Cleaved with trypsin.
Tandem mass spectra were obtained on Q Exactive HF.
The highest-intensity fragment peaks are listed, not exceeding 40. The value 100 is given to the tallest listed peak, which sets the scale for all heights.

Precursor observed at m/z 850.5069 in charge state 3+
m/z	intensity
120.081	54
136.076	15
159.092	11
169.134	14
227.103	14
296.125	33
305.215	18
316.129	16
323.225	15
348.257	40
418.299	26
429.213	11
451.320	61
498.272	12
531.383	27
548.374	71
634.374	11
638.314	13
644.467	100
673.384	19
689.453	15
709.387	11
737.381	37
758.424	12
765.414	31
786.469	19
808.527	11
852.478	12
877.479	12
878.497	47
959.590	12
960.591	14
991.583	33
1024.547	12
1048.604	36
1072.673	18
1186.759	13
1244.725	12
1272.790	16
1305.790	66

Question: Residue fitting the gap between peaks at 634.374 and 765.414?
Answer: Gap of 131.040 observed, consistent with residue mass 131.040 for methionine (M).

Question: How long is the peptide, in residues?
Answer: Length: 18 residues.

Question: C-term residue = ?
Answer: Lysine (K).

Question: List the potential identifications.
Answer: [+304.2071]-ISEMLLGPVPPGFVFLPK[+304.2071]
Match probability: 99%

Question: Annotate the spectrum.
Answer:
120.081 imm. F
305.215 intact tag
418.299 b1
451.320 y1
498.272 internal PPGFV
548.374 y2
634.374 b3
765.414 b4
808.527 y4
878.497 b5
991.583 b6
1048.604 b7
1244.725 b9
1305.790 y9

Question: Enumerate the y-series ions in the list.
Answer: y1, y2, y4 and y9.